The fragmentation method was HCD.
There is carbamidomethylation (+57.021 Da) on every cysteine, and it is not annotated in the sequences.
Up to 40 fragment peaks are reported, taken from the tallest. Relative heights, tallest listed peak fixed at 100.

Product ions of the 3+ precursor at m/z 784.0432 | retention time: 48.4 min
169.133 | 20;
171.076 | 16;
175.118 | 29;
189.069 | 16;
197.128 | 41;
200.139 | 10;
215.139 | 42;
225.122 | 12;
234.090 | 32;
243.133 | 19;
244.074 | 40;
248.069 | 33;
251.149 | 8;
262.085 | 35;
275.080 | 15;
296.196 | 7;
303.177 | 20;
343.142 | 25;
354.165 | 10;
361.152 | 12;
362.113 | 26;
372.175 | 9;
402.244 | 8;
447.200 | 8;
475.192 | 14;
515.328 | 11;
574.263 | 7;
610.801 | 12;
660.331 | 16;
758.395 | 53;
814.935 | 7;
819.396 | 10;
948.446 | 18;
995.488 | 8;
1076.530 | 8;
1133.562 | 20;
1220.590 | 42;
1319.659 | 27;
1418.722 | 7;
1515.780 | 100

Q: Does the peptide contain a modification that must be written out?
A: None.

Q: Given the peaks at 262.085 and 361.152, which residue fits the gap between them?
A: The observed gap, 99.067, agrees with the residue mass of valine (V), 99.068.

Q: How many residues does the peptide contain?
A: 20 amino acid residues.

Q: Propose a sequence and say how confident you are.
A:
  CTVSCNIPVVSGKECEEIIR (99%)

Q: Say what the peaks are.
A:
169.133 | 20 [PV-CO internal];
171.076 | 16 [none];
175.118 | 29 [y1];
189.069 | 16 [none];
197.128 | 41 [PV internal];
200.139 | 10 [none];
215.139 | 42 [EI-CO internal];
225.122 | 12 [EI-H2O internal];
234.090 | 32 [a2];
243.133 | 19 [EI internal];
244.074 | 40 [b2-H2O];
248.069 | 33 [SC internal];
251.149 | 8 [none];
262.085 | 35 [b2];
275.080 | 15 [CN internal];
296.196 | 7 [PVV internal];
303.177 | 20 [none];
343.142 | 25 [b3-H2O];
354.165 | 10 [EEI-H2O internal];
361.152 | 12 [b3];
362.113 | 26 [SCN internal];
372.175 | 9 [EEI internal];
402.244 | 8 [none];
447.200 | 8 [none];
475.192 | 14 [SCNI internal];
515.328 | 11 [none];
574.263 | 7 [none];
610.801 | 12 [y10++];
660.331 | 16 [y11++];
758.395 | 53 [y13++];
814.935 | 7 [y14++];
819.396 | 10 [y6];
948.446 | 18 [y7];
995.488 | 8 [y17++];
1076.530 | 8 [y8];
1133.562 | 20 [y9];
1220.590 | 42 [y10];
1319.659 | 27 [y11];
1418.722 | 7 [y12];
1515.780 | 100 [y13]

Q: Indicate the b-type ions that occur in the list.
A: b2 and b3.